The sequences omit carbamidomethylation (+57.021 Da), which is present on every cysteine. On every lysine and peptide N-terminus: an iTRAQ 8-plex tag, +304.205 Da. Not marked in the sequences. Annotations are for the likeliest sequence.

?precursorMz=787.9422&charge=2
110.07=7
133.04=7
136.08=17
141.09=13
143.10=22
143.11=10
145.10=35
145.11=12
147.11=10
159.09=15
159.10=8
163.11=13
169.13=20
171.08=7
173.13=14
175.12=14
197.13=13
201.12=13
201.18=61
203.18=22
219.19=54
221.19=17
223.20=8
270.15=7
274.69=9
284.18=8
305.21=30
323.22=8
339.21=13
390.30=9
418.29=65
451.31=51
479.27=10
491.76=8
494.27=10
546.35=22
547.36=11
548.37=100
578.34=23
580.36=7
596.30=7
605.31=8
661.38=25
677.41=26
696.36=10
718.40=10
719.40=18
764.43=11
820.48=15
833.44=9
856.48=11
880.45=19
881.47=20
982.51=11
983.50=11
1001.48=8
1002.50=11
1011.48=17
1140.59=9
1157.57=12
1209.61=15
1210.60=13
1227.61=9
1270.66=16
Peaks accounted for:
  418.29 b1+
  451.31 y1+
  305.21 tag ion
  719.40 b3+
  136.08 imm(Y)
  159.09 imm(W)
  1157.57 y6+
  856.48 y4+
  1140.59 y6-NH3+
  390.30 a1+
Assignment: IWDYQNK
Certainty: 65%
Other possibilities: -

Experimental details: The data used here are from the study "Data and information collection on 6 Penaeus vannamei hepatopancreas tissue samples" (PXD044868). Species: Penaeus vannamei. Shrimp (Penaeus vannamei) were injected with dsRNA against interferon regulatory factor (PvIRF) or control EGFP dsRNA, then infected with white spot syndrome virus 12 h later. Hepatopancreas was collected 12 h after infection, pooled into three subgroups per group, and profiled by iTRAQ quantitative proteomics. Conditions of this sample: material: hepatopancreas; treatment: white spot syndrome virus infection; time: 12 h post infection. Protein cleavage by trypsin. The measurements were made on Q Exactive HF.